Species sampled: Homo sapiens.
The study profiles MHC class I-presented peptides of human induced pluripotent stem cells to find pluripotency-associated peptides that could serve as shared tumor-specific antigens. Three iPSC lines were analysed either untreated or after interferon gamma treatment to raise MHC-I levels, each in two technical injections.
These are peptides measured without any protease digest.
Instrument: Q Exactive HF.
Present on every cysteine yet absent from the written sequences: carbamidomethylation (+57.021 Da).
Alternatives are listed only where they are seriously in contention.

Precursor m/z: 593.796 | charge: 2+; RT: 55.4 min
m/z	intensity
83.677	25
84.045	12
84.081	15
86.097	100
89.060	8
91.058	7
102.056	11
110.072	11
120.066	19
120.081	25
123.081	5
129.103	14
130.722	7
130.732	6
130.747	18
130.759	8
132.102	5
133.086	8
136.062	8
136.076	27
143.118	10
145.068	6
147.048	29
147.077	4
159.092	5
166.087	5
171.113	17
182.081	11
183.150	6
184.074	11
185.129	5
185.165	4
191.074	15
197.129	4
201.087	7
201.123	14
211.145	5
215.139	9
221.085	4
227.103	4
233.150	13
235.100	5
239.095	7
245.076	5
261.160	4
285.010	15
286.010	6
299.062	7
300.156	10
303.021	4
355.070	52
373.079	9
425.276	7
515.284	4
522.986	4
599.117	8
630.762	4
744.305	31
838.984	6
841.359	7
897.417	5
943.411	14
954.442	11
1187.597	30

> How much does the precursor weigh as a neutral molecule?
With 1.00728 as the proton mass, (m/z − 1.00728) × 2 = 1185.577 Da.

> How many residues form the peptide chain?
11 amino acid residues.

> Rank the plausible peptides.
VAEAEDEPLLT
Confidence: confident

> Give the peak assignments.
86.10  Imm-L/I
744.31  b7+
120.07  y1+
171.11  b2+
233.15  y2+
84.05  Imm-E-H2O
102.06  y1-H2O+
954.44  b9+
143.12  a2+
300.16  b3+
215.14  y2-H2O+
841.36  b8+
425.28  y4-H2O+